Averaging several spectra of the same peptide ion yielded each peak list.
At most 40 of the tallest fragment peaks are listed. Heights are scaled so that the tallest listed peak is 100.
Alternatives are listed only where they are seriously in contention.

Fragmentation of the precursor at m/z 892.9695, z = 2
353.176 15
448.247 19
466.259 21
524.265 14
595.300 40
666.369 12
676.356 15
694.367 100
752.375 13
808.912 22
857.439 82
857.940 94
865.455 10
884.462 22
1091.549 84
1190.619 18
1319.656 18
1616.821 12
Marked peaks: {"b7": 694.37, "y15++ isotope": 857.94, "y9": 1091.55, "y15++": 857.44, "b6": 595.30, "y14++": 808.91, "b5": 466.26, "b5-H2O": 448.25, "y10": 1190.62, "y11": 1319.66, "b4": 353.18, "b7-H2O": 676.36, "internal PPSIE": 524.27, "y6": 752.38, "a7": 666.37, "y14": 1616.82, "y7": 865.46}
Likeliest peptide: APPSIEVPELSFEELK (high)
Modified residues: none; Formula: C82H129N17O27; Explained intensity: 96%; Backbone bonds with an ion: 8 of 15; Order not fixed by the main ion series: P3-S4, P8-E9, S11-K16

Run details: Sample species: Zea mays. Fragmentation mode: CID.